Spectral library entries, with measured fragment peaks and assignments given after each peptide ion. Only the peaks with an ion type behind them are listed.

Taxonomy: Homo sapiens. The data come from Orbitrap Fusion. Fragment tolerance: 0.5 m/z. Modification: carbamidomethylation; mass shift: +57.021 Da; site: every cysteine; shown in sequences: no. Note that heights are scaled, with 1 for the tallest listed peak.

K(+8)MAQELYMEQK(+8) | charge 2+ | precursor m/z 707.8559
(136.1 0.19) = immonium Y
(137.1 1.00) = y1-H2O
(155.1 0.17) = y1
(240.0 0.05) = a2
(250.1 0.06) = b2-H2O
(265.1 0.16) = y2-H2O
(266.1 0.28) = y2-NH3
(268.1 0.08) = b2
(283.2 0.17) = y2
(321.2 0.07) = b3-H2O
(339.2 0.07) = b3
(394.2 0.15) = y3-H2O
(412.2 0.07) = y3
(450.2 0.06) = b4-NH3
(526.2 0.05) = y4-NH3
(543.3 0.20) = y4
(544.2 0.04) = y4 13C
(578.2 0.05) = b5-H2O
(596.3 0.05) = b5
(689.4 0.06) = y5-NH3
(819.4 0.14) = y6
(820.4 0.06) = y6 13C
(854.3 0.04) = b7-H2O
(855.4 0.05) = b7-NH3
(872.4 0.17) = b7
(873.4 0.08) = b7 13C
(948.4 0.14) = y7
(1003.4 0.10) = b8
(1004.4 0.07) = b8 13C
(1076.5 0.08) = y8
(1077.5 0.04) = y8 13C
(1130.4 0.05) = y9-NH3
(1132.5 0.11) = b9
(1133.4 0.06) = b9 13C
(1147.5 0.26) = y9
(1148.5 0.19) = y9 13C
(1261.5 0.05) = y10-NH3
(1278.5 0.12) = y10
Est. probability: 0.99

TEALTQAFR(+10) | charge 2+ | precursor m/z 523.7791
(120.1 1.00) = immonium F
(167.1 0.08) = y1-H2O
(185.1 0.50) = y1
(203.1 0.79) = a2
(231.1 0.63) = b2
(284.1 0.09) = b3-H2O
(302.1 0.28) = b3
(314.2 0.09) = y2-H2O
(332.1 0.17) = y2
(385.1 0.08) = y3-H2O
(403.2 0.16) = y3
(488.2 0.06) = a5
(531.2 0.17) = y4
(614.3 0.09) = y5-H2O
(632.3 0.55) = y5
(633.2 0.19) = y5 13C
(745.4 0.39) = y6
(746.4 0.14) = y6 13C
(798.4 0.07) = y7-H2O
(816.4 0.90) = y7
(817.4 0.42) = y7 13C
Est. probability: 0.99